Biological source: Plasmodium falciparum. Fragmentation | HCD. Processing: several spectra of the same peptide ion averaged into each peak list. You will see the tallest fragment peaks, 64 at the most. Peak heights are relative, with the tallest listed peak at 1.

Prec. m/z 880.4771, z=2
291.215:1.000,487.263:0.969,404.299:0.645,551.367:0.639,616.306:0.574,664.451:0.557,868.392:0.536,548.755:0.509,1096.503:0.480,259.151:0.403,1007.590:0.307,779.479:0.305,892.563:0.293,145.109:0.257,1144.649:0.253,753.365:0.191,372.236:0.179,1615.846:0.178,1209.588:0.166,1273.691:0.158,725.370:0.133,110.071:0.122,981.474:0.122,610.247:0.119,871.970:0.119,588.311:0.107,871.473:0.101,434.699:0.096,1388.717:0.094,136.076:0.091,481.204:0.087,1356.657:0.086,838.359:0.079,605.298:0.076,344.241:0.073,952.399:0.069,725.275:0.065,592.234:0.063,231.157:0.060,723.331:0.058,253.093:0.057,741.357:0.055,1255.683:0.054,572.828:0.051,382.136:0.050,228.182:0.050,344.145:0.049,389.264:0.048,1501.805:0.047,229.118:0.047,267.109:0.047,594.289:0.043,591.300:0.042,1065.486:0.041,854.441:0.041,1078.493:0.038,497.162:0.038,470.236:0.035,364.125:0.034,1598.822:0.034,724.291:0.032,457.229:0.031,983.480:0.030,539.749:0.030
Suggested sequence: [iTRAQ4plex]-NLDEHDIDIFLK[iTRAQ4plex]
Posterior probability: 0.99
Lower-ranked matches: nothing close
Mods: an iTRAQ 4-plex tag on the N-terminus and an iTRAQ 4-plex tag on K12; Chemical formula: C74[13C]6H126N18[15N]2O24; Calculated mass: 1758.9396 Da; Intensity explained: 90%; Bonds covered: 11 of 11
Annotated peaks: 291.215 -> y1+, 487.263 -> b3+, 404.299 -> y2+, 551.367 -> y3+, 616.306 -> b4+, 664.451 -> y4+, 868.392 -> b6+, 548.755 -> b8++, 1096.503 -> b8+, 259.151 -> b1+, 1007.590 -> y7+, 779.479 -> y5+, 892.563 -> y6+, 145.109 -> cleaved tag, 1144.649 -> y8+, 753.365 -> b5+, 372.236 -> b2+, 1209.588 -> b9+, 1273.691 -> y9+, 725.370 -> a5+, 110.071 -> Imm-H, 981.474 -> b7+, 871.970 -> prec-NH3++, 588.311 -> a4+, 871.473 -> prec-H2O++, 434.699 -> b6++, 1388.717 -> y10+, 481.204 -> internal HDID, 1356.657 -> b10+, 605.298 -> b9++, 344.241 -> a2+, 231.157 -> a1+, 253.093 -> internal HD, 1255.683 -> y9-H2O+, 572.828 -> y8++, 382.136 -> internal DEH, 344.145 -> internal DID, 1501.805 -> y11+, 229.118 -> internal LD, 267.109 -> internal EH, 1078.493 -> b8-H2O+, 497.162 -> internal DEHD, 470.236 -> b3-NH3+, 364.125 -> internal DEH-H2O, 457.229 -> internal DIDI, 539.749 -> b8-H2O++